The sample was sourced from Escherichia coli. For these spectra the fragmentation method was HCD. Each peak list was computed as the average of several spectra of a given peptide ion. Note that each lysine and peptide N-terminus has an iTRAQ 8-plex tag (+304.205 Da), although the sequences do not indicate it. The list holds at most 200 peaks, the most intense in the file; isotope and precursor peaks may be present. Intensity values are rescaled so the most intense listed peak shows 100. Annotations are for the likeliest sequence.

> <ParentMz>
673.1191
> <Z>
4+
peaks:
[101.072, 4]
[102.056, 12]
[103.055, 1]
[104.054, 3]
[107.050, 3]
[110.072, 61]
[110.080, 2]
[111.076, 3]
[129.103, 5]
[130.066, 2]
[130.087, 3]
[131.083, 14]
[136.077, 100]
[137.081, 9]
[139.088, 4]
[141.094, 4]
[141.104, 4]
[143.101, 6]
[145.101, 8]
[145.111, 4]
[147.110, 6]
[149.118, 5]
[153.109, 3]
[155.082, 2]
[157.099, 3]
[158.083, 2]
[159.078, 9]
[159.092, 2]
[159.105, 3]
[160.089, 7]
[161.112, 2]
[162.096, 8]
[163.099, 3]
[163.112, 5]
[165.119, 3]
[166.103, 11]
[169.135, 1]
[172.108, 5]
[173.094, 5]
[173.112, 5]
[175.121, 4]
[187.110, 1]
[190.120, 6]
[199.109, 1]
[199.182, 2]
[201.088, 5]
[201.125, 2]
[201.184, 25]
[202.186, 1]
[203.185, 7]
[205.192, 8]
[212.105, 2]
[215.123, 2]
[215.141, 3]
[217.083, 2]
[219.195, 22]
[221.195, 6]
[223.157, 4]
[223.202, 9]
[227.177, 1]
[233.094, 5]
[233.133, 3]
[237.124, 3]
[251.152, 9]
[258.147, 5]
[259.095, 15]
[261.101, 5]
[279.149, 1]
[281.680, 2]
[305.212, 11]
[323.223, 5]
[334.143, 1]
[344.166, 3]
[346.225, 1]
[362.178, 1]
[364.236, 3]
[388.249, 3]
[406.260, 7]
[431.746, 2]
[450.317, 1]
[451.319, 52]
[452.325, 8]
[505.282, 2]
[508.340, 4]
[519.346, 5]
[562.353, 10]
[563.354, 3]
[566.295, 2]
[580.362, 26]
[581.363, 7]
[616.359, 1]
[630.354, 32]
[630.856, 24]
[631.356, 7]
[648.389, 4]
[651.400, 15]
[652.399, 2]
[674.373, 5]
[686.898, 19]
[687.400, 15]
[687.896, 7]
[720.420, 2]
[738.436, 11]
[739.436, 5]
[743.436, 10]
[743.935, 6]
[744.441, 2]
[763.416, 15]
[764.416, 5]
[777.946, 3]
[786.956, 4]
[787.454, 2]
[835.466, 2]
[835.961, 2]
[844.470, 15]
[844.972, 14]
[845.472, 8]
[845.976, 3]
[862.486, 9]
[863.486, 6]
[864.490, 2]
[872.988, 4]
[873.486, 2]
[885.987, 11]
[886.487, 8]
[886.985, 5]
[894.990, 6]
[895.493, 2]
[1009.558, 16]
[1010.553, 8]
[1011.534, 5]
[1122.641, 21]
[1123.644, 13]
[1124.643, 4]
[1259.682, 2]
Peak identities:
m/z 451.319: y1
m/z 580.362: y2
m/z 651.400: y3
m/z 738.436: y4
m/z 406.260: b1
m/z 519.346: b2
m/z 648.389: b3
m/z 763.416: b4
m/z 862.486: b5
m/z 1009.558: b6
m/z 1122.641: b7
m/z 630.354: b8^2
m/z 686.898: b9^2
m/z 743.436: b10^2
m/z 786.956: b11^2
m/z 844.470: b12^2
m/z 894.990: b13^2
m/z 562.353: y2-H2O
m/z 281.680: y2-H2O^2
m/z 720.420: y4-H2O
m/z 777.946: b11-H2O^2
m/z 835.466: b12-H2O^2
m/z 885.987: b13-H2O^2
m/z 131.083: int SA-CO
m/z 159.078: int SA
m/z 173.094: int AE-CO
m/z 199.182: int LL-CO
m/z 201.088: int AE
m/z 201.125: int LS
m/z 217.083: int DT
m/z 223.157: int IH-CO
m/z 227.177: int LL
m/z 251.152: int IH
m/z 362.178: int DVF
m/z 364.236: int IHL
m/z 102.056: immonium E
m/z 110.072: immonium H
m/z 136.077: immonium Y
m/z 305.212: whole tag
m/z 111.076: immonium H 13C
m/z 137.081: immonium Y 13C
m/z 452.325: y1 13C
m/z 563.354: y2-H2O 13C
m/z 581.363: y2 13C
m/z 630.856: b8^2 13C
m/z 631.356: b8^2 13C2
m/z 652.399: y3 13C
m/z 687.400: b9^2 13C
m/z 687.896: b9^2 13C2
m/z 739.436: y4 13C
m/z 743.935: b10^2 13C
m/z 744.441: b10^2 13C2
m/z 764.416: b4 13C
m/z 787.454: b11^2 13C
m/z 835.961: b12-H2O^2 13C
m/z 844.972: b12^2 13C
m/z 845.472: b12^2 13C2
m/z 845.976: b12^2 13C3
m/z 863.486: b5 13C
m/z 864.490: b5 13C2
m/z 886.487: b13-H2O^2 13C
m/z 886.985: b13-H2O^2 13C2
m/z 895.493: b13^2 13C
m/z 1010.553: b6 13C
m/z 1123.644: b7 13C
m/z 1124.643: b7 13C2
Candidate: TIEDVFIHLLSDTYSAEK [0.99]
Modifications: only the fixed ones
Theoretical neutral mass: 2688.4472 Da
Cleavages seen: 17 of 17
From protein: Protein YciF (yciF, P21362)
Protein positions: 5-22
Species: Escherichia coli
Order not fixed by the main ion series: none